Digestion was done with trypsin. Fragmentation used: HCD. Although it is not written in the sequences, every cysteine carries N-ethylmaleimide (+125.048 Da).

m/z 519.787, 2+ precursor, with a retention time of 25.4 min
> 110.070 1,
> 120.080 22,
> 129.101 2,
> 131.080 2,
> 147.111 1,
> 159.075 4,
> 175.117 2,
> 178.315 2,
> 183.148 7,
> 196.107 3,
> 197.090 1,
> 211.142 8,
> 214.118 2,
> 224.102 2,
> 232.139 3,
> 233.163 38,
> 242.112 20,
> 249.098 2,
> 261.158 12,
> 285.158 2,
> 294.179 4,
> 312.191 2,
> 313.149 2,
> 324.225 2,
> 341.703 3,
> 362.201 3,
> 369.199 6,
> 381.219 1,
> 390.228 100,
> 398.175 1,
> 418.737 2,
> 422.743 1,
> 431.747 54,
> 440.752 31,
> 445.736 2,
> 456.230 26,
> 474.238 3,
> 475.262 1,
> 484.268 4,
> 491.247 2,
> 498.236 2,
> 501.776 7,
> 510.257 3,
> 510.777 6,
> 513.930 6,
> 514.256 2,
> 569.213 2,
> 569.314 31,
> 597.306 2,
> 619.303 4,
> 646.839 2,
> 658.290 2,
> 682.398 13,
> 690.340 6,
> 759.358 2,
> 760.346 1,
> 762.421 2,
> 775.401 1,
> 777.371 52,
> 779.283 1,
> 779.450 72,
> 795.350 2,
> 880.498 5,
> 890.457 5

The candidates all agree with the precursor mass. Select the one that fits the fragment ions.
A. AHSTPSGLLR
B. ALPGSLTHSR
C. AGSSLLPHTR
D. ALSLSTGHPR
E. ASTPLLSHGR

Selected: E, ASTPLLSHGR.

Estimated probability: 99%
Explained peaks:
- imm H, 110.070
- a2, 131.080
- b2, 159.075
- y1, 175.117
- internal PL-28, 183.148
- internal PL, 211.142
- y2, 232.139
- b3-18, 242.112
- y5^2+, 285.158
- internal TPL-18, 294.179
- internal TPL, 312.191
- internal PLL, 324.225
- y6^2+, 341.703
- y3, 369.199
- y7-18^2+, 381.219
- y7^2+, 390.228
- y8-18^2+, 431.747
- y8^2+, 440.752
- y4, 456.230
- y9-18^2+, 475.262
- y9^2+, 484.268
- precursor-18^2+, 510.777
- y5, 569.314
- y6, 682.398
- y7-17, 762.421
- y7, 779.450
- y8, 880.498